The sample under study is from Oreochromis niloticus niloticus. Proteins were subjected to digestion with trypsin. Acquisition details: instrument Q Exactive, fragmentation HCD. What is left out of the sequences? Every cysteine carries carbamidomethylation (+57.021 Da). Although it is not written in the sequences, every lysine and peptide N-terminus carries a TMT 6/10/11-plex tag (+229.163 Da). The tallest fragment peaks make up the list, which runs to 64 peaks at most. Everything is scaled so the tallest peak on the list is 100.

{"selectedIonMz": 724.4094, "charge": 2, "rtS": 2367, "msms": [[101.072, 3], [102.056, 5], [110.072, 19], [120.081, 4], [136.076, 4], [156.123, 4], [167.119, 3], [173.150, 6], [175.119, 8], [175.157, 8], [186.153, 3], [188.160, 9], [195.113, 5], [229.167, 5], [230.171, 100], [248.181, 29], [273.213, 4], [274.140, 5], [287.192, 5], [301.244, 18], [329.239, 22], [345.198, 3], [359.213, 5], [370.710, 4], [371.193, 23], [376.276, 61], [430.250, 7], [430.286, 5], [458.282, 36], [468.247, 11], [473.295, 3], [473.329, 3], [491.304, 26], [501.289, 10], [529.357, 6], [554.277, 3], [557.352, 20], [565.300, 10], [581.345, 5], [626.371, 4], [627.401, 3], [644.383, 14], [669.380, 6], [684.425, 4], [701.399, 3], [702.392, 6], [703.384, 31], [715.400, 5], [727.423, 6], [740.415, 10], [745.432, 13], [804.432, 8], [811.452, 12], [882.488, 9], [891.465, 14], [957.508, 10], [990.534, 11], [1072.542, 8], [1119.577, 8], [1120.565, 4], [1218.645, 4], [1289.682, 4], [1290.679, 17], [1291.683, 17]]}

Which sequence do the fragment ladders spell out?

In neutral form, the 2+ precursor at m/z 724.4094 has a mass of 1446.804 Da.

y-ion series, C-terminus onward, starting at 19.018 (water plus a proton):
y1 376.276: +357.258 = K(+229.16)
y2 491.304: +115.028 = D
y4 703.384: +212.080 = maybe D + P; order not shown
y5 804.432: +101.048 = T
y6 891.465: +87.033 = S
y7 990.534: +99.069 = V
y8 1119.577: +129.043 = E
Spacing between the final y ion and MH+: 328.23 = V with the terminal +229.16

The b series is read from the N-terminus and starts from a proton (1.007):
b1 329.239: +328.232 = V with the terminal +229.16
b2 458.282: +129.043 = E
b3 557.352: +99.070 = V
b4 644.383: +87.031 = S
b5 745.432: +101.049 = T
b7 957.508: +212.076 = maybe D + P; order not shown
b8 1072.542: +115.034 = D
Step from the last b ion to MH+ less water: 357.26 = K(+229.16)

So far the sequence reads VEVST<212.076>DK, with masses in place of the unread parts.

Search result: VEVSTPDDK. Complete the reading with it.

PD weighs 212.080, for the gap of 212.076.
Total: 1446.797 Da calculated, 1446.804 Da from the precursor.

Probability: 99%
Annotation: 230.171 = whole tag; 376.276 = y1+; 458.282 = b2+; 703.384 = y4+; 491.304 = y2+; 329.239 = b1+; 557.352 = b3+; 301.244 = a1+; 891.465 = y6+; 644.383 = b4+; 745.432 = b5+; 990.534 = y7+; 957.508 = b7+; 1119.577 = y8+; 804.432 = y5+; 1072.542 = b8+; 727.423 = b5-H2O+; 529.357 = a3+; 715.400 = parent-H2O++; 102.056 = immonium E; 430.286 = a2+; 626.371 = b4-H2O+; 473.295 = y2-H2O+